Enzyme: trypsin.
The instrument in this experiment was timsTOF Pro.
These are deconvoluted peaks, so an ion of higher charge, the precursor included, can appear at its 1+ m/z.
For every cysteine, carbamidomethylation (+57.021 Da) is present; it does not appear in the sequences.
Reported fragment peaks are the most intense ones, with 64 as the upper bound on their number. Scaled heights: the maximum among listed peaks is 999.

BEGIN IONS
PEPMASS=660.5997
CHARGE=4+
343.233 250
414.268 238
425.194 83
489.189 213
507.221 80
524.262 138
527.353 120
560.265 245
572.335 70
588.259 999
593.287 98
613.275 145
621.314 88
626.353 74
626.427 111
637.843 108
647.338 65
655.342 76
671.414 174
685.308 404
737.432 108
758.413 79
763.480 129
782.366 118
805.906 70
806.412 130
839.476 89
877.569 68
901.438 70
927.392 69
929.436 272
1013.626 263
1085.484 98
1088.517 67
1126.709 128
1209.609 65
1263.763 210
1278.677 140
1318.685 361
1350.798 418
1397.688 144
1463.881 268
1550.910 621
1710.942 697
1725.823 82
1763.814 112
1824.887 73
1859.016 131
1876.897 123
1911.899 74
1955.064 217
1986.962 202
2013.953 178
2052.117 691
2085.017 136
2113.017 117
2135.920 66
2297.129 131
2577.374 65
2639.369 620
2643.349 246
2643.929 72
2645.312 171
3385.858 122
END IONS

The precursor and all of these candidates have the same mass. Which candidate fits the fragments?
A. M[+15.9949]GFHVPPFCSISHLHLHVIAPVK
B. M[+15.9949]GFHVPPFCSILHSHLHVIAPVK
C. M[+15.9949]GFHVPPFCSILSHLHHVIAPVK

M[+15.9949]GFHVPPFCSISHLHLHVIAPVK, candidate A.

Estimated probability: 0.99
Identified fragments: b5 (588.259) | y15 (1710.942) | y18 (2052.117) | y14 (1550.910) | precursor (2639.369) | y12 (1350.798) | b6 (685.308) | b8 (929.436) | y13 (1463.881) | y9 (1013.626) | y3 (343.233) | a5 (560.265) | y4 (414.268) | y17 (1955.064) | b4 (489.189) | y11 (1263.763) | b17 (2013.953) | b5-CH4SO (524.262) | a18 (2085.017) | b20 (2297.129) | y7 (763.480) | y10 (1126.709) | b16 (1876.897) | y5 (527.353) | b7 (782.366) | b18 (2113.017) | b15 (1763.814) | y6 (626.427) | b6-CH4SO (621.314) | b4-CH4SO (425.194) | a8 (901.438)